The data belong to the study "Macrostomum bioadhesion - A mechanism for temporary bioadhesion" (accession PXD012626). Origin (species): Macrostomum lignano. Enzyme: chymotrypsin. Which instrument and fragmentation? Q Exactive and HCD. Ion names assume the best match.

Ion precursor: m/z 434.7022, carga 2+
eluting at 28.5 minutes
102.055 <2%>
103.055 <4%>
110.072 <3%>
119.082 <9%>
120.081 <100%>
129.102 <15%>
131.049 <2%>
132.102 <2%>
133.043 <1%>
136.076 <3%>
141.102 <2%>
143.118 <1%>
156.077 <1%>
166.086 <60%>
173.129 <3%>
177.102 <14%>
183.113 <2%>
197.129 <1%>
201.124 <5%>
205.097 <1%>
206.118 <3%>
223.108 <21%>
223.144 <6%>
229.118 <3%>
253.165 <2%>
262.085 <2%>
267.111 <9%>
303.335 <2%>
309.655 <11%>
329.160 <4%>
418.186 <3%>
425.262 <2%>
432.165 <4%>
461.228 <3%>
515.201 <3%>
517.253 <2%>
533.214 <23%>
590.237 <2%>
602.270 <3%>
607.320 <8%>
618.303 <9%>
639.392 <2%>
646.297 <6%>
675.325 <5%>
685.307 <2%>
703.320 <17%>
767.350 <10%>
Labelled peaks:
120.08 F immonium
166.09 y(1)
533.21 b(4)
223.11 y(2)
703.32 b(6)
767.35 y(6)
267.11 b(4) 2+
618.30 a(5)
607.32 y(5)
646.30 b(5)
675.33 a(6)
201.12 DL-CO internal
432.17 C(+57.02)RD internal
515.20 b(4)-H2O
418.19 b(3)
229.12 DL internal
685.31 b(6)-H2O
262.09 b(2)
205.10 y(2)-H2O
133.04 C(cam) immonium
Hits:
- TC(+57.02)RDLGF (99%)
Calculated monoisotopic mass: 867.3909 Da; Mass error: -1.2 ppm; Matched intensity: 73%; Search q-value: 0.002; Precursor neutral mass: 867.390 Da; Cleavage: one end was not made by the enzyme; Residues whose order the peaks leave open: none